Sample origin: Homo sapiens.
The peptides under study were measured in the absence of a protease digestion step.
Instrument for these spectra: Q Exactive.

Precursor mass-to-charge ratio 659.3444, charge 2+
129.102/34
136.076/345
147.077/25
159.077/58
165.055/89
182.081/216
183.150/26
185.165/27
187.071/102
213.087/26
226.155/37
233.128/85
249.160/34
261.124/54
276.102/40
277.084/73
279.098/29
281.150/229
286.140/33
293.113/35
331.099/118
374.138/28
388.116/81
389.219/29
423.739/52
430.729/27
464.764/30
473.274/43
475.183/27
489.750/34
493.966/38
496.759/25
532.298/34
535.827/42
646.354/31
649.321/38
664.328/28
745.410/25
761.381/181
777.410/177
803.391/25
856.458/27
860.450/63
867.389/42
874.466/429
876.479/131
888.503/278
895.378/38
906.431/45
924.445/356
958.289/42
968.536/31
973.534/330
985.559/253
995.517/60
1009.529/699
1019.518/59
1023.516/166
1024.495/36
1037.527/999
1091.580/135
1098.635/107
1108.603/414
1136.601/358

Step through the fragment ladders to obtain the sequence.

Precursor record: m/z 659.3444 | charge 2+ | neutral mass 1316.674 Da.

b ladder, starting at 1.007 for a proton, read from the N-terminus:
b2 261.124: +260.117 = possibly L/I + M(+15.99), or P + Y
b3 389.219: +128.095 = K
b5 646.354: +257.135 = possibly A + W, or E + K, or R + T
b6 761.381: +115.027 = D
b7 924.445: +163.064 = Y
b8 1037.527: +113.082 = L/I
b9 1136.601: +99.074 = V
Subtract the last b ion from the whole peptide (MH+, less water): 163.07 = Y

Partial sequence: (260.117 Da)K(257.135 Da)DYLVY. Read L as L or I.

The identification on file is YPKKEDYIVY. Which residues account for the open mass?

260.117: YP, 260.116 by calculation
257.135: KE, 257.138 by calculation
The whole peptide comes to 1316.665 Da, against 1316.674 measured.

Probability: 0.99
Marked peaks:
- immonium Y, 136.08
- y1+, 182.08
- a2+, 233.13
- b2+, 261.12
- y2+, 281.15
- b3+, 389.22
- b5+, 646.35
- b6+, 761.38
- b7-H2O+, 906.43
- b7+, 924.45
- a8+, 1009.53
- b8-H2O+, 1019.52
- b8+, 1037.53
- a9+, 1108.60
- b9+, 1136.60